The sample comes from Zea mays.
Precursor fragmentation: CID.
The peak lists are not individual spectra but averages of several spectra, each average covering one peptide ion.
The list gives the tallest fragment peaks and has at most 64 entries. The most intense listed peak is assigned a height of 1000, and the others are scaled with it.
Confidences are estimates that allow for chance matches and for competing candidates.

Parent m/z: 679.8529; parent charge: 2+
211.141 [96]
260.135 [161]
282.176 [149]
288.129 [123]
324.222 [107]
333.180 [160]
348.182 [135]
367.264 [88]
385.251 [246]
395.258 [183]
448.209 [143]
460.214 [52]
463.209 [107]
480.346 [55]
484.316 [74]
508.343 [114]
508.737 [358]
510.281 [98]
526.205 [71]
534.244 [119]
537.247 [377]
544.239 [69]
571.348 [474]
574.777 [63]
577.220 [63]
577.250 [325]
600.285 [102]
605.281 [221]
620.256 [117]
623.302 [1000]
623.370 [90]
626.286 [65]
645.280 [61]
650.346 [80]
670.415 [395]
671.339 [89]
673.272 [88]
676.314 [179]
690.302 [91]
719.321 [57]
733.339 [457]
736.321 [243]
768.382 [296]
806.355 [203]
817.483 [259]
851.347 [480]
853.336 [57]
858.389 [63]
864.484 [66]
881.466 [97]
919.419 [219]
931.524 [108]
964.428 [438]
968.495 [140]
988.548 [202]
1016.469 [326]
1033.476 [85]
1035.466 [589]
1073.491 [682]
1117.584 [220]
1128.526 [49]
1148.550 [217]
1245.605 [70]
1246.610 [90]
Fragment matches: 348.182 y4; 463.209 y5 +D; 534.244 y6 +A; 605.281 y7 +A; 736.321 y8 +M; 851.347 y9 +D; 964.428 y10 +L; 1035.466 y11 +A; 1148.550 y12 +I; 574.777 y12^2+; 1245.605 y13 +P; 623.302 y13^2+; 211.141 b2 +IP; 324.222 b3 +I; 395.258 b4 +A; 508.343 b5 +L; 623.370 b6 +D; 367.264 a4; 480.346 a5; 671.339 prec-17^2+; 282.176 int(PIA); 510.281 int(PIALD); 1246.610 y13 M+1
Ranking:
- IPIALDMAADSGGK, 99%
PTMs: none
Elemental formula: C58H99N15O20S
Intensity explained: 39%
Residues whose order the peaks leave open: S11-K14